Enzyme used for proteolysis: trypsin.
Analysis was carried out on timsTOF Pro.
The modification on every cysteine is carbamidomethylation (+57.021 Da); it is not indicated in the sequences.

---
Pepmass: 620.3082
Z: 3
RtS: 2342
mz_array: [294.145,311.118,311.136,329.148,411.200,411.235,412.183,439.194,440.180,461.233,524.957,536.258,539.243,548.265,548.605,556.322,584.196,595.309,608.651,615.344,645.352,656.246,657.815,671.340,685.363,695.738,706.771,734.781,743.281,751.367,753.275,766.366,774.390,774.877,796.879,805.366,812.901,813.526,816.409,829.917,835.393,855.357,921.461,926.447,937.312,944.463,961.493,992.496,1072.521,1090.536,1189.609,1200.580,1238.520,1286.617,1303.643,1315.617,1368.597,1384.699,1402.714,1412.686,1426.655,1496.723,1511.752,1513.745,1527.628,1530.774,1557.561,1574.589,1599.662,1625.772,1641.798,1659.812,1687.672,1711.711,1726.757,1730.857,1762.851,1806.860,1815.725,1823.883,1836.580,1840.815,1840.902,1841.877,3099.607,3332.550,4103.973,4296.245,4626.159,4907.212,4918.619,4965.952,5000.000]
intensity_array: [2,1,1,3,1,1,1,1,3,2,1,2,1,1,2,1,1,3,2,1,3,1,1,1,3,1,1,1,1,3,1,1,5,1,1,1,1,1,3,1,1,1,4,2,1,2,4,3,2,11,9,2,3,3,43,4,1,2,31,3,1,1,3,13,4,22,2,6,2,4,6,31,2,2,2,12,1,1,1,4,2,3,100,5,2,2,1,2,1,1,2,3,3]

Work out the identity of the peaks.
961.49 [y7+] | 1090.54 [y8+] | 1189.61 [y9+] | 595.31 [y9++] | 1303.64 [y10+] | 1402.71 [y11+] | 1530.77 [y12+] | 1659.81 [y13+] | 1730.86 [y14+] | 329.15 [b3+] | 556.32 [y4-NH3+] | 685.36 [y5-NH3+] | 816.41 [y6-NH3+] | 944.46 [y7-NH3+] | 1072.52 [y8-H2O+] | 1286.62 [y10-NH3+] | 1384.70 [y11-H2O+] | 1513.75 [y12-NH3+] | 1641.80 [y13-H2O+] | 311.14 [b3-H2O+] | 439.19 [b4-H2O+] | 440.18 [b4-NH3+] | 539.24 [b5-NH3+] | 751.37 [b7-H2O+]

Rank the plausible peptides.
QAEQVNVEQMEELRR, 0.99

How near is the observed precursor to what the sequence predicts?
Calculation gives m/z 620.3074, hence an error of +1.3 ppm.

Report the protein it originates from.
Uncharacterized protein (EDS130_LOCUS8955, A0A813YHI3, Adineta ricciae), residues 980 to 994; number of other genes with the same peptide: 7.